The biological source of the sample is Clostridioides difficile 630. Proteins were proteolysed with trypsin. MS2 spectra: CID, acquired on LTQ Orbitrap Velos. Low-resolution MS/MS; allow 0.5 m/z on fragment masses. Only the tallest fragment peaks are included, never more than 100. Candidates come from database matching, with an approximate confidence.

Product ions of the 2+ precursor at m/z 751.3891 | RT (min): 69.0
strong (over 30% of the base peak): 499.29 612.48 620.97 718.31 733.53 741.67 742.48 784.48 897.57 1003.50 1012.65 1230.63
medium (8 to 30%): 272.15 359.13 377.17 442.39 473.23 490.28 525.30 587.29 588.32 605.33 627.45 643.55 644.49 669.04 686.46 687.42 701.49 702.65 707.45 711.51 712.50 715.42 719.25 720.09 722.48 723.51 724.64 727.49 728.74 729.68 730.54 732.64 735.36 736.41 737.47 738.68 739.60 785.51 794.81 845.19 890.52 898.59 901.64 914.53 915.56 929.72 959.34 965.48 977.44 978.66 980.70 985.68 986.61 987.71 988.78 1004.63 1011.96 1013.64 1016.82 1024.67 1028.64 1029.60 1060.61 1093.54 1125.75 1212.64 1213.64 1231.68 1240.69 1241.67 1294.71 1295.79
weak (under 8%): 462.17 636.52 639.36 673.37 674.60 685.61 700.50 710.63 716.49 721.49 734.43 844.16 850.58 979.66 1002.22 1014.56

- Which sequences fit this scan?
  1. FNDLDLGDIGGLPR, very strong

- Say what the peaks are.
  272.15 -> y2 | 359.13 -> b3-H2O | 377.17 -> b3 | 442.39 -> y4 | 462.17 -> a4 | 473.23 -> b4-NH3 | 490.28 -> b4 | 499.29 -> y5 | 587.29 -> b5-H2O | 605.33 -> b5 | 612.48 -> y6 | 620.97 -> y12^2 | 700.50 -> b6-H2O | 718.31 -> b6 | 719.25 -> b6 13C | 727.49 -> y7 | 742.48 -> prec-H2O^2 | 784.48 -> y8 | 785.51 -> y8 13C | 890.52 -> b8 | 897.57 -> y9 | 898.59 -> y9 13C | 1003.50 -> b9 | 1004.63 -> b9 13C | 1012.65 -> y10 | 1013.64 -> y10 13C | 1060.61 -> b10 | 1125.75 -> y11 | 1212.64 -> b12-H2O | 1213.64 -> b12-NH3 | 1230.63 -> b12 | 1231.68 -> b12 13C | 1240.69 -> y12 | 1241.67 -> y12 13C

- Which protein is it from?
  Hydroxylamine reductase (hcp, Q185V5), residues 419 to 432.

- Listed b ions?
  b3, b4, b5, b6, b8, b9, b10 and b12.

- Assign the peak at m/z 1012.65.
  m/z 1012.65 is identified as y10, representing the last 10 residues (DLGDIGGLPR), charge 1+.